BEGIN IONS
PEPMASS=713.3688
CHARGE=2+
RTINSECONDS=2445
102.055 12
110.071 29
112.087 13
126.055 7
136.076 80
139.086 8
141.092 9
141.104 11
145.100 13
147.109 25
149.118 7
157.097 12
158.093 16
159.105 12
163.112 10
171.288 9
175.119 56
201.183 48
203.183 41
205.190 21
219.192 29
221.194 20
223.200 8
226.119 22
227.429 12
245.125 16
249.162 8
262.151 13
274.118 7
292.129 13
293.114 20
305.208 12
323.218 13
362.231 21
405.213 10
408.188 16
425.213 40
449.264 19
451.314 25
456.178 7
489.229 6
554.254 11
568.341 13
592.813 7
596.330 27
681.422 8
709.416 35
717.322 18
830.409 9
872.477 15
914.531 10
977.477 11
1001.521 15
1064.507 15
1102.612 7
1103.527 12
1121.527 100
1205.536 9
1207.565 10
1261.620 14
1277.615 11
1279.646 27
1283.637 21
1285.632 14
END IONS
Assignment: [+304.2054]-GSFLYEYSR
ID confidence: 99%
Elemental formula: C59[13C]7H96N15[15N]O19
Theoretical neutral mass: 1424.7243 Da
Precursor mass error: -0.9 ppm
Precursor neutral mass: 1424.723 Da
Residues the ladder does not order: none
Fragment ions: 175.12 -> y1; 262.15 -> y2; 425.21 -> y3; 554.25 -> y4; 717.32 -> y5; 830.41 -> y6; 977.48 -> y7; 1064.51 -> y8; 362.23 -> b1; 449.26 -> b2; 596.33 -> b3; 709.42 -> b4; 872.48 -> b5; 1001.52 -> b6; 158.09 -> y1-NH3; 245.13 -> y2-NH3; 408.19 -> y3-NH3; 568.34 -> a3; 681.42 -> a4; 456.18 -> YEY internal; 102.06 -> E immonium; 112.09 -> R-NH3 immonium; 136.08 -> Y immonium

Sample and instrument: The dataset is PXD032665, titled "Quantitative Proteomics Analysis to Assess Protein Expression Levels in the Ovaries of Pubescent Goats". Species sampled: Capra hircus. Proteolysis was carried out with trypsin. The mass spectrometer used for acquisition was Q Exactive HF.